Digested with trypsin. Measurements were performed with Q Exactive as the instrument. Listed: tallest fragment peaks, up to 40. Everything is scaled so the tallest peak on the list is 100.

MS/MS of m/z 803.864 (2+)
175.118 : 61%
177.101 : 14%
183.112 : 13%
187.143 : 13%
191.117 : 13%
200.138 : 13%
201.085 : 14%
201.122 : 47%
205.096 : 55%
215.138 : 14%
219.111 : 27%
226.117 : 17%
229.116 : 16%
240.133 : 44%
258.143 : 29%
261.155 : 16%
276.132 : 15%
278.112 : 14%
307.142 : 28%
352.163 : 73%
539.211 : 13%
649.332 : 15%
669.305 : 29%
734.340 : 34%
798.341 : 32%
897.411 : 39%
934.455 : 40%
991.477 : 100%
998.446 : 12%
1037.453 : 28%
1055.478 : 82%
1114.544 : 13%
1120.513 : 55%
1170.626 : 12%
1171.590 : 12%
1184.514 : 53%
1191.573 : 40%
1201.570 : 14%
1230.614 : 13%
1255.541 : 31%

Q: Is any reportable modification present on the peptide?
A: Yes - oxidation on M10.

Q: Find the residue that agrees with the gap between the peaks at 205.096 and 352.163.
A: The gap is 147.067, which matches phenylalanine (F), residue mass 147.068.

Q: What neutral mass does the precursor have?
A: Subtract 1.00728 from the m/z and multiply the result by 2: 1605.713 Da.

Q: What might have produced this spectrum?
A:
#1 FGFAEGTVEM(+15.99)FAER (99%)

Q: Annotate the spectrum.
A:
mz,ion
991.477,y9-CH4SO
1055.478,y9
352.163,b3
175.118,y1
205.096,b2
1184.514,y10
201.122,TV internal
240.133,GTV-H2O internal
934.455,y8-CH4SO
897.411,y7
734.340,y6-CH4SO
798.341,y6
669.305,y5
258.143,GTV internal
219.111,FA internal
229.116,VE internal
276.132,GFA internal
201.085,AE internal
177.101,a2
183.112,TV-H2O internal
191.117,FA-CO internal
998.446,y8

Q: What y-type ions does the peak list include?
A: y1, y5, y6, y7, y8, y9 and y10.